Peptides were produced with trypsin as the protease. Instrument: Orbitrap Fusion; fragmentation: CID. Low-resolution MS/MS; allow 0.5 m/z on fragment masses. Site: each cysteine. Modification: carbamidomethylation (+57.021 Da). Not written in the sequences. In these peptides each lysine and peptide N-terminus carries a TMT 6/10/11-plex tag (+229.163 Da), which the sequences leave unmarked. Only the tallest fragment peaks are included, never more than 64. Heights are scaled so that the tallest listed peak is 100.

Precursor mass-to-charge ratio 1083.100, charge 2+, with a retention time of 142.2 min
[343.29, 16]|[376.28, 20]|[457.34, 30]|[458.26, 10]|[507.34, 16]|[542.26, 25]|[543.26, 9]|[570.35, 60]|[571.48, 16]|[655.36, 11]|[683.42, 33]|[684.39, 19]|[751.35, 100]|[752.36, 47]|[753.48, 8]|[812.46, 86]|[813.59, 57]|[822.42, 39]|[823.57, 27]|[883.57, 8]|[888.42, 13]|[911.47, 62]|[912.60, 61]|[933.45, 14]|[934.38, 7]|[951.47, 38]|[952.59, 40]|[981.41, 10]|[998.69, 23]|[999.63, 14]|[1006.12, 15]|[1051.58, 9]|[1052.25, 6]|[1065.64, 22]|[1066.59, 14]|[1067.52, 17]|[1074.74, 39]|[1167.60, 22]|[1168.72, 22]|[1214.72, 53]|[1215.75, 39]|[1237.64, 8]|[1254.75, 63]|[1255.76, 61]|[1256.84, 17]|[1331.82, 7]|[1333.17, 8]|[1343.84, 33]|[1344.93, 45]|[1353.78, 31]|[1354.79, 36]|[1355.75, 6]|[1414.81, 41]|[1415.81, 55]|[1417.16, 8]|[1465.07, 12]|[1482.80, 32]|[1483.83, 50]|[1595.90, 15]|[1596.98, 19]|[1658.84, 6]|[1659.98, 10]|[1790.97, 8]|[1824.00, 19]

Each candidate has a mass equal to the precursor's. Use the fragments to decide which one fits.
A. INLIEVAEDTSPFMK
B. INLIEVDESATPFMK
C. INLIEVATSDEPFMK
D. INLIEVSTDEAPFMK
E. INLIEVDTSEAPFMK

INLIEVSTDEAPFMK, candidate D. Matches among the b and y ions: 15 for A, 15 for B, 16 for C, 22 for D and 19 for E.

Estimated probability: 99%
Interpreted peaks: 751.35 y4+ | 812.46 b5+ | 1254.75 y9+ | 911.47 b6+ | 1255.76 y9+ isotope | 570.35 b3+ | 813.59 b5+ isotope | 1214.72 b9+ | 752.36 y4+ isotope | 1414.81 b11+ | 822.42 y5+ | 1215.75 b9+ isotope | 951.47 y6+ | 1343.84 b10+ | 683.42 b4+ | 1482.80 y11+ | 1353.78 y10+ | 457.34 b2+ | 823.57 y5+ isotope | 542.26 a3+ | 998.69 b7+ | 1167.60 y8+ | 376.28 y1+ | 571.48 b3+ isotope | 507.34 y2+ | 343.29 b1+ | 1595.90 y12+ | 933.45 y6-H2O+ | 999.63 b7+ isotope | 655.36 a4+ | 458.26 b2+ isotope | 883.57 a6+ | 1237.64 y9-NH3+ | 934.38 y6-H2O+ isotope | 1658.84 b13+